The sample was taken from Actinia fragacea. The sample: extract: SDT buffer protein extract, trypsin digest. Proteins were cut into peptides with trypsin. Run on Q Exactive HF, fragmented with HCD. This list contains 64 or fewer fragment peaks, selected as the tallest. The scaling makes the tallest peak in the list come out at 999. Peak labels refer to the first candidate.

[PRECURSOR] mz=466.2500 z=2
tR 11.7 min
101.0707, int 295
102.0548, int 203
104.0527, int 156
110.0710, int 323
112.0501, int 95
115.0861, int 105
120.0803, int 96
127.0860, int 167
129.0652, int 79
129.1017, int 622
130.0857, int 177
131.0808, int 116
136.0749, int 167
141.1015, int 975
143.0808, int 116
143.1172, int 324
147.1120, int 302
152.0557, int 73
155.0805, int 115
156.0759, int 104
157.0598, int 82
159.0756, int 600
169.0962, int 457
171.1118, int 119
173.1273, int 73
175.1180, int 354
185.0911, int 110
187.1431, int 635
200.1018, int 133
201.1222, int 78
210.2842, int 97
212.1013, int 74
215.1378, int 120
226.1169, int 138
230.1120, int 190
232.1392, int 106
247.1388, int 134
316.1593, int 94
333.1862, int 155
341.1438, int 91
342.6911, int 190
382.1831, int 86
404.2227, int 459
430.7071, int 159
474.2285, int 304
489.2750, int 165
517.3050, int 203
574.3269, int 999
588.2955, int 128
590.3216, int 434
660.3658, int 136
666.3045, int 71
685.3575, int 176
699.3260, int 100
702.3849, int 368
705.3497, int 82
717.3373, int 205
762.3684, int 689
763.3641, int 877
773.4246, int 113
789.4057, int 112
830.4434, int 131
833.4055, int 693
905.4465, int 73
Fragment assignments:
* 175.1180 = y(1) +R
* 232.1392 = y(2) +G
* 333.1862 = y(3) +T
* 404.2227 = y(4) +A
* 517.3050 = y(5) +I
* 574.3269 = y(6) +G
* 702.3849 = y(7) +Q
* 773.4246 = y(8) +A
* 830.4434 = y(9) +G
* 159.0756 = b(2) +TG
* 230.1120 = b(3) +A
* 316.1593 = y(3)-NH3
* 685.3575 = y(7)-NH3
* 342.6911 = y(7)-H2O++
* 212.1013 = b(3)-H2O
* 341.1438 = b(4)-NH3
* 131.0808 = a(2)
* 101.0707 = immonium Q
Candidates, best first:
  TGAQGIATGR (prob. 99%)
Precursor mass error: -3.1 ppm
Explained intensity: 31%
Bonds covered: 9 of 9
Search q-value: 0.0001
Peptide ends: one end was not made by the enzyme